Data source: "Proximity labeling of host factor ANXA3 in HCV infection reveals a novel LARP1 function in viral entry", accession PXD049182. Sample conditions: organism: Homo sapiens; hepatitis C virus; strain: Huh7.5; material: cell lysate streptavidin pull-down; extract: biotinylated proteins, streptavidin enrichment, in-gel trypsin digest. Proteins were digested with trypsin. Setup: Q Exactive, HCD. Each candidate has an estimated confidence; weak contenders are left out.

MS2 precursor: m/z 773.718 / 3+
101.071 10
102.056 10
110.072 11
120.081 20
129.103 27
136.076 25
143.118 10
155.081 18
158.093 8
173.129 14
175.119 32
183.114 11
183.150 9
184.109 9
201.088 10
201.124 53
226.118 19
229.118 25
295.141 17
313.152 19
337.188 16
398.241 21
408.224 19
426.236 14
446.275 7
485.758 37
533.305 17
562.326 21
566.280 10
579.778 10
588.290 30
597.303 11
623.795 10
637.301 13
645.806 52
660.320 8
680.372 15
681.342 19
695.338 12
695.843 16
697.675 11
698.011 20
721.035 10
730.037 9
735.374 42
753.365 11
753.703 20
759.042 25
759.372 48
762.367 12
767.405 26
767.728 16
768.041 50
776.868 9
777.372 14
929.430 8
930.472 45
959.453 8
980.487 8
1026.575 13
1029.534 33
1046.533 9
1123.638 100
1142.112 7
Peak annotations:
175.119 → y1
446.275 → y4
533.305 → y5
680.372 → y6
767.405 → y7
930.472 → y8
1029.534 → y9
697.675 → y18^3
735.374 → y19^3
229.118 → b2
645.806 → b11^2
695.338 → b12^2
776.868 → b13^2
158.093 → y1-NH3
201.124 → a2
768.041 → prec-NH3^3
101.071 → Imm-Q
120.081 → Imm-F
136.076 → Imm-Y
695.843 → b12^2 isotope
698.011 → y18^3 isotope
777.372 → b13^2 isotope
Plausible peptides:
1) DILNQITKPNDVYSFSLASR, carrying a calcium ion in place of two protons (+37.947 Da) at an undetermined site (confidence 0.40)